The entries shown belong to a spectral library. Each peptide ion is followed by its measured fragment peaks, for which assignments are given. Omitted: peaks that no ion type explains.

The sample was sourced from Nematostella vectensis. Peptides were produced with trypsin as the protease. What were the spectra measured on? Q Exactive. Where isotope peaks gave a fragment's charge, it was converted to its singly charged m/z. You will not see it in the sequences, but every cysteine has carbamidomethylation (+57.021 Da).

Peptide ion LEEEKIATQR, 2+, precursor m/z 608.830
84.045 3 E-H2O immonium
84.081 9 K-NH3 immonium
86.097 15 L/I immonium
101.071 5 Q immonium
102.055 4 E immonium
158.093 2 y1-NH3
175.119 10 y1
215.139 13 a2
243.134 15 b2
358.724 1 y6^2+
372.175 5 b3
404.226 3 y3
423.246 3 y7^2+
475.263 20 y4
501.220 3 b4
588.345 18 y5
599.825 4 p-H2O^2+
716.442 10 y6
742.393 1 b6
845.489 7 y7
956.521 16 y8-H2O
974.525 19 y8
1085.561 4 y9-H2O
1216.654 100 p
Confidence: confident

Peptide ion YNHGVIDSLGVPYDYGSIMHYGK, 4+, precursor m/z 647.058
185.165 23 int. VI-CO
187.108 14 y2-NH3
201.123 8 int. SL
204.135 5 y2
213.160 8 int. VI
229.118 5 int. ID
233.128 22 int. PY-CO
258.144 4 int. SLG
261.122 9 int. PY
328.187 7 int. VID
366.182 6 y6-NH3^2+
367.197 9 y3
376.150 22 int. PYD
415.221 4 int. VIDS
504.258 13 y4
571.263 12 b5
635.297 12 y5
684.351 8 b6
799.371 7 b7
835.421 5 y7
868.390 11 b8-H2O
886.404 14 b8
892.435 20 y8
1056.505 45 b10
1170.527 26 y10
1333.590 18 y11
1412.645 7 y12-H2O
1430.639 100 y12
Confidence: confident